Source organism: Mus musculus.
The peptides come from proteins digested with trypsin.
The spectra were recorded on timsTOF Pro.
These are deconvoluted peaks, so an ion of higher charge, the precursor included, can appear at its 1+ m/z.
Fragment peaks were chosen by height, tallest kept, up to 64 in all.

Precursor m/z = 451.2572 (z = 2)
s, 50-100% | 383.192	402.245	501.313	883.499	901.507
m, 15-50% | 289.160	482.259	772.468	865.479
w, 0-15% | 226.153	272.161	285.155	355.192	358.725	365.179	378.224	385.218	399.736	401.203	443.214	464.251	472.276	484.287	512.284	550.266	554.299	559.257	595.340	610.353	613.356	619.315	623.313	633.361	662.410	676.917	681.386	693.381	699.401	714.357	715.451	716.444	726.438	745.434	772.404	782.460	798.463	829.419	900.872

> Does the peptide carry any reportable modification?
Yes, the peptide is modified: hydroxyisobutyrylation on K3.

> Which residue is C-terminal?
Arginine (R).

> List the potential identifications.
EGK(+86.04)VLNR, 0.90

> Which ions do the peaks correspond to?
- y3, 402.25
- y4, 501.31
- precursor, 901.51
- b3-H2O, 383.19
- b4-H2O, 482.26
- y2, 289.16
- y6, 772.47
- b3, 401.20
- y5, 715.45
- y3-NH3, 385.22
- b5-H2O, 595.34
- y4-NH3, 484.29
- b6-H2O^2, 355.19
- y6-NH3^2, 378.22
- b5, 613.36
- internal GK(+86.04), 272.16

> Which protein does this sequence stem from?
Acyl-coenzyme A diphosphatase NUDT19 (Nudt19, P11930), residues 314 to 320.